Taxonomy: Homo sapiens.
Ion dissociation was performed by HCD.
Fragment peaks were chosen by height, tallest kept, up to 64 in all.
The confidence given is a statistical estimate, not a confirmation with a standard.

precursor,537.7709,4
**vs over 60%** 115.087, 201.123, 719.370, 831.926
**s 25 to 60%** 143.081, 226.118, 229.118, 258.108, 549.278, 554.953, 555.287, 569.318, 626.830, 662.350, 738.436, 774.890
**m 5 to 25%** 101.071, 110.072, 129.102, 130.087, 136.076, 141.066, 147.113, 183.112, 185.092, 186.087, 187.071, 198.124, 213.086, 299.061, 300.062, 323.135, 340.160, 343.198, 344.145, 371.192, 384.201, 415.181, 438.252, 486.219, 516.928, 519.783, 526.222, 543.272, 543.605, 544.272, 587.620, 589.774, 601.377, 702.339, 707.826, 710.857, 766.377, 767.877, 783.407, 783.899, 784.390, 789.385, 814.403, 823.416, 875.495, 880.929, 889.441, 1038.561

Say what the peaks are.
147.113,y1 +K
601.377,y5
738.436,y6 +H
875.495,y7 +H
438.252,y7++
1038.561,y8 +Y
519.783,y8++
569.318,y9++ +V
626.830,y10++ +D
662.350,y11++ +A
719.370,y12++ +N
783.407,y13++ +Q
831.926,y14++ +P
554.953,y14+++
889.441,y15++ +D
143.081,b2 +AA
258.108,b3 +D
371.192,b4 +I
486.219,b5 +D
129.102,y1-H2O
130.087,y1-NH3
710.857,y12-NH3++
774.890,y13-NH3++
823.416,y14-NH3++
880.929,y15-NH3++
115.087,a2
343.198,a4
185.092,internal DP-CO
186.087,internal NA
187.071,internal AD
198.124,internal PQ-CO
201.123,internal DI-CO
213.086,internal DP
226.118,internal PQ
229.118,internal DI
340.160,internal PQN
344.145,internal DID
415.181,internal ADID
526.222,internal PQNAD
101.071,Imm-Q
110.072,Imm-H
136.076,Imm-Y
555.287,y14+++ iso1

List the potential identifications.
AADIDPQNADVYHHRGQLK
Match confidence: 0.99

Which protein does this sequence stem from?
Mitochondrial import receptor subunit TOM70 (TOMM70, O94826), residues 393 to 411.

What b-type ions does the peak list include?
b2, b3, b4 and b5.

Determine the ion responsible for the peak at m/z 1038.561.
At m/z 1038.561: y8, corresponding to the last 8 residues (YHHRGQLK), charge 1+.

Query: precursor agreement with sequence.
Theory gives m/z 537.7700; the error is then +1.7 ppm.